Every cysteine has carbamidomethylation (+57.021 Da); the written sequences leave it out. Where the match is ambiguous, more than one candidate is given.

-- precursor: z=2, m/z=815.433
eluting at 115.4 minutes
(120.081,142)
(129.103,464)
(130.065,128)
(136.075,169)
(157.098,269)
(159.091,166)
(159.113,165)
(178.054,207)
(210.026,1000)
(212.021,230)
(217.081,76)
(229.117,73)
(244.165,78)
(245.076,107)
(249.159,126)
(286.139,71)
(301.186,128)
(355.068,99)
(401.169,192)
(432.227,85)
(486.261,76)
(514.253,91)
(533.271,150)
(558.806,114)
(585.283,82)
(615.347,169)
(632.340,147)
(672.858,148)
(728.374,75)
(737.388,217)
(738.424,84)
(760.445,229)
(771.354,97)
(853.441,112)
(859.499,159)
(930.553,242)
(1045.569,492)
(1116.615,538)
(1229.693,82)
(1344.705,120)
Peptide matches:
* GVEDLADAVKVTMGPK 0.99
Modified residues: none | Formula: C70H120N18O24S | Calculated mass: 1628.8444 Da | Matched intensity: 63% | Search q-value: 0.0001
Peaks accounted for: 244.165 y2+, 301.186 y3+, 432.227 y4+, 533.271 y5+, 632.340 y6+, 760.445 y7+, 859.499 y8+, 930.553 y9+, 1045.569 y10+, 1116.615 y11+, 558.806 y11++, 1229.693 y12+, 615.347 y12++, 1344.705 y13+, 672.858 y13++, 737.388 y14++, 157.098 b2+, 286.139 b3+, 401.169 b4+, 514.253 b5+, 585.283 b6+, 771.354 b8+, 728.374 y14-H2O++, 129.103 a2+, 217.081 internal ED-CO, 229.117 internal VE, 245.076 internal ED

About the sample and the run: The sample derives from Arabidopsis thaliana. Proteins were digested with trypsin. Mass spectrometer: Q Exactive.